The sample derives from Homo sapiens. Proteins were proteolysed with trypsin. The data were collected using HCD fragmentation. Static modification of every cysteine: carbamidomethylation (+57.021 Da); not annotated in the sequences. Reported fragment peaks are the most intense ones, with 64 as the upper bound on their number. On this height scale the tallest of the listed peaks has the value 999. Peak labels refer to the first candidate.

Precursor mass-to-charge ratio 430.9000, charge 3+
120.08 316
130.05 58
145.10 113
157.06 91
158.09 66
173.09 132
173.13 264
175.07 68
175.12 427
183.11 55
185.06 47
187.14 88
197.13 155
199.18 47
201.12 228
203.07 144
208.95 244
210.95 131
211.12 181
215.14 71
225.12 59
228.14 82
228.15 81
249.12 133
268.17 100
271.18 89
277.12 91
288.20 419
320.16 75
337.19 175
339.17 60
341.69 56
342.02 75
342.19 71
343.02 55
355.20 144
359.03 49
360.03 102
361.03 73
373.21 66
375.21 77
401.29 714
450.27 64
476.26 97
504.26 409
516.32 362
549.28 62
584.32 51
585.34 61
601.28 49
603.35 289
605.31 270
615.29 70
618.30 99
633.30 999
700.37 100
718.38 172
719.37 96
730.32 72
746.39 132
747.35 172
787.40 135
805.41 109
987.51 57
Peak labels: a2 at 145.10; y1-NH3 at 158.09; b2 at 173.09; y1 at 175.12; b3-H2O at 268.17; y2-NH3 at 271.18; y2 at 288.20; b4-H2O at 355.20; b4 at 373.21; y3 at 401.29; y4 at 516.32; y5-H2O at 585.34; y5 at 603.35; y6-H2O at 700.37; y6 at 718.38; y7-H2O at 787.40; y7 at 805.41; y9-H2O at 987.51
Best hit: ATISLSDSDLLR (prob. 90%)
Bond coverage: 9 of 11
Protein: ATP-dependent RNA helicase DHX30 (DHX30, Q7L2E3)
Organism: Homo sapiens
Stretches of unproven order: A1-T2, I3-S4